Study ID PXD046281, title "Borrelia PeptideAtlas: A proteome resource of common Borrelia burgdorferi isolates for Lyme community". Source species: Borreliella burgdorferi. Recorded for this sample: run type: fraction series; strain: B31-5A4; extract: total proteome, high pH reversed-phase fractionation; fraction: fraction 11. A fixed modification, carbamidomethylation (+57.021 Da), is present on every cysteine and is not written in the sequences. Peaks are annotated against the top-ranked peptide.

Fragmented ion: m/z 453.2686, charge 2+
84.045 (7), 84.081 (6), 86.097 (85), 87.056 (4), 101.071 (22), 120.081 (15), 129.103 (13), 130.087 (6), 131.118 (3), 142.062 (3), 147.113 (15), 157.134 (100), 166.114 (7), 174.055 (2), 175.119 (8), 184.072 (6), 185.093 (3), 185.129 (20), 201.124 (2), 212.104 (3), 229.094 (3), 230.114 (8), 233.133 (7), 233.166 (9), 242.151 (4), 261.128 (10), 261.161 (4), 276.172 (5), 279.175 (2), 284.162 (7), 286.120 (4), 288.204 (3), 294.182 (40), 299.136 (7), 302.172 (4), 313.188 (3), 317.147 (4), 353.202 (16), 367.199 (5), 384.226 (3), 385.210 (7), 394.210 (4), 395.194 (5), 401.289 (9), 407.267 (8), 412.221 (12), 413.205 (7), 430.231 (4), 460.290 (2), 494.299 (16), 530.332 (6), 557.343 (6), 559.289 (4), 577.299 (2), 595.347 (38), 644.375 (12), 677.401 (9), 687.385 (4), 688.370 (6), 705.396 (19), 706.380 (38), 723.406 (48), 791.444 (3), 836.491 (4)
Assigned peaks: 147.113 [y1 +K], 294.182 [y2 +F], 407.267 [y3 +I], 494.299 [y4 +S], 129.103 [y1-H2O], 130.087 [y1-NH3], 276.172 [y2-H2O], 84.081 [immonium K-NH3], 86.097 [immonium L/I], 87.056 [immonium N], 120.081 [immonium F]
Best hit: (ac)-RNVSIFK (confidence 90%)
Mods: acetylation on the N-terminus
Elemental formula: C41H68N12O11
Calculated monoisotopic mass: 904.5131 Da
Intensity explained: 28%
Bonds covered: 4 of 6